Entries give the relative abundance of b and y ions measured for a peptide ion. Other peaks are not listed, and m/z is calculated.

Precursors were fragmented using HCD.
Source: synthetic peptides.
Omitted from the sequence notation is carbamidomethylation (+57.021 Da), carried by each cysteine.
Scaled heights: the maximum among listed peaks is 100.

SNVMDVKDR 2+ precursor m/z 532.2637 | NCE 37
175.119|29 "y1",
202.082|100 "b2",
259.158|2 "y4(2+)",
290.146|6 "y2",
301.151|17 "b3",
316.672|2 "y5(2+)",
382.192|9 "y6(2+)",
418.241|11 "y3",
431.726|5 "y7(2+)",
488.748|1 "y8(2+)",
517.309|41 "y4",
632.336|48 "y5",
763.377|65 "y6",
862.445|22 "y7"

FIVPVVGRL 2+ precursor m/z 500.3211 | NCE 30
132.102|5 "y1",
261.160|61 "b2",
320.711|42 "y6(2+)",
345.224|3 "y3",
360.228|5 "b3",
370.245|9 "y7(2+)",
444.293|10 "y4",
543.361|7 "y5",
640.414|100 "y6",
739.482|23 "y7"

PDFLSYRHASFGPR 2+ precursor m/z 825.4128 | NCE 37
175.119|17 "y1",
213.087|57 "b2",
272.172|5 "y2",
329.193|8 "y3",
360.155|36 "b3",
473.239|3 "b4",
476.262|6 "y4",
544.270|4 "b9(2+)",
563.294|12 "y5",
587.786|3 "b10(2+)",
634.331|16 "y6",
645.839|4 "y11(2+)",
719.373|100 "y12(2+)",
771.390|31 "y7",
776.886|5 "y13(2+)",
879.436|8 "b7",
1016.495|3 "b8",
1087.532|3 "b9",
1378.654|7 "b12",
1475.707|3 "b13"

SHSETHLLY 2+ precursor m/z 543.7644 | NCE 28
182.081|6 "y1",
225.098|37 "b2",
295.165|21 "y2",
312.130|3 "b3",
340.143|60 "b6(2+)",
396.685|100 "b7(2+)",
408.249|1 "y3",
441.173|2 "b4",
453.227|50 "b8(2+)",
500.248|7 "y8(2+)",
542.221|4 "b5",
545.308|2 "y4",
646.356|2 "y5",
679.279|35 "b6",
775.398|3 "y6",
792.363|24 "b7",
862.430|23 "y7",
905.448|3 "b8"

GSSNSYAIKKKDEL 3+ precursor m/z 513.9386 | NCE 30
132.102|2 "y1",
145.061|16 "b2",
380.732|3 "y6(2+)",
437.274|2 "y7(2+)",
472.792|5 "y8(2+)",
504.266|3 "y4",
554.324|9 "y9(2+)",
597.840|31 "y10(2+)",
632.361|6 "y5",
654.862|42 "y11(2+)",
698.378|100 "y12(2+)",
704.857|1 "b13(2+)",
741.894|2 "y13(2+)",
760.456|6 "y6",
873.540|3 "y7",
944.578|4 "y8",
1107.641|1 "y9"

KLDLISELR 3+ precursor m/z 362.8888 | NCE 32
175.119|32 "y1",
242.186|3 "b2",
288.203|71 "y2",
357.213|17 "b3",
400.232|3 "b7(2+)",
417.246|17 "y3",
470.297|29 "b4",
504.278|100 "y4"

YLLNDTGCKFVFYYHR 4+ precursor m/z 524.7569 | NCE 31
156.593|2 "y2(2+)",
175.119|42 "y1",
238.124|10 "y3(2+)",
277.155|58 "b2",
312.178|36 "y2",
319.656|12 "y4(2+)",
390.239|2 "b3",
393.190|21 "y5(2+)",
442.724|4 "y6(2+)",
475.241|79 "y3",
493.240|8 "y11(3+)",
531.582|2 "y12(3+)",
569.596|6 "y13(3+)",
580.306|9 "y8(2+)",
607.291|10 "y14(3+)",
619.309|3 "b5",
638.305|87 "y4",
660.321|11 "y9(2+)",
688.832|28 "y10(2+)",
739.356|47 "y11(2+)",
785.373|100 "y5",
796.869|57 "y12(2+)",
853.891|87 "y13(2+)",
884.441|33 "y6",
910.433|10 "y14(2+)",
937.408|6 "b8",
1031.510|32 "y7",
1159.605|5 "y8"

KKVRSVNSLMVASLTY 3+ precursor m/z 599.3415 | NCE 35
129.102|100 "b2(2+)",
182.081|77 "y1",
257.197|1 "b2",
283.129|44 "y2",
450.275|3 "b8(2+)",
506.817|20 "b9(2+)",
572.337|49 "b10(2+)",
621.871|37 "b11(2+)",
657.390|28 "b12(2+)",
700.906|25 "b13(2+)",
757.448|7 "b14(2+)",
807.972|3 "b15(2+)",
1012.626|3 "b9",
1143.667|4 "b10"

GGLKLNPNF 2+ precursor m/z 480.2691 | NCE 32
115.050|4 "b2",
166.086|20 "y1",
228.134|5 "b3",
340.708|3 "b7(2+)",
356.229|13 "b4",
366.706|5 "y6(2+)",
377.182|12 "y3",
469.313|23 "b5",
583.356|100 "b6",
680.409|6 "b7",
794.452|7 "b8"

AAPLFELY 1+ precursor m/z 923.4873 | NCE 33
143.081|6 "b2",
182.081|20 "y1",
240.134|99 "b3",
295.165|61 "y2",
353.218|61 "b4",
500.287|56 "b5",
571.276|12 "y4",
629.329|93 "b6",
742.413|18 "b7",
781.413|100 "y6"